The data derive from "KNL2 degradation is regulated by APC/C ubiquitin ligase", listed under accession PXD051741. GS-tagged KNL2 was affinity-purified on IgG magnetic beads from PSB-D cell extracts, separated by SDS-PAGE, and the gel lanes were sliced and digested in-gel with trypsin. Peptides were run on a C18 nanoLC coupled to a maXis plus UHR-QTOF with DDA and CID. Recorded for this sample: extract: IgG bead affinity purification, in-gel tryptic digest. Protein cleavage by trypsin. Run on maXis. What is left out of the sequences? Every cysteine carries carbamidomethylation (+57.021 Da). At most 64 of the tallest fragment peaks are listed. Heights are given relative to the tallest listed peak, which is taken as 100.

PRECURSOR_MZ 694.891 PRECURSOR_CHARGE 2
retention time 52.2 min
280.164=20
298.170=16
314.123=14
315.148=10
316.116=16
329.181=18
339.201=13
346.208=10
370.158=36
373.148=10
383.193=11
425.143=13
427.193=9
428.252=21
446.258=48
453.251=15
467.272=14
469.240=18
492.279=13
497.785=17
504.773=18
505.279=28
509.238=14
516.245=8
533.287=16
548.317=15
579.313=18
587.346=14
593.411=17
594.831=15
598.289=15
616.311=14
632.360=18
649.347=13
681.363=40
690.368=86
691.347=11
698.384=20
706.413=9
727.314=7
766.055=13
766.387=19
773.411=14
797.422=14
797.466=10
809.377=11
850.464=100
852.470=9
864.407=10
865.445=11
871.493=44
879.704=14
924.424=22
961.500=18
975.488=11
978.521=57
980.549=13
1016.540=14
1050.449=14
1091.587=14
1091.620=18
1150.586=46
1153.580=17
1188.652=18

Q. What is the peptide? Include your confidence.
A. LSPLQGSFIELGK (99%)

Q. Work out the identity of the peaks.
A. 280.164 [b3-H2O], 339.201 [internal PLQ], 428.252 [y4-H2O], 446.258 [y4], 579.313 [b6-NH3], 594.831 [y11²⁺], 706.413 [y6], 850.464 [y8], 961.500 [y9-NH3], 978.521 [y9], 1091.620 [y10], 1188.652 [y11]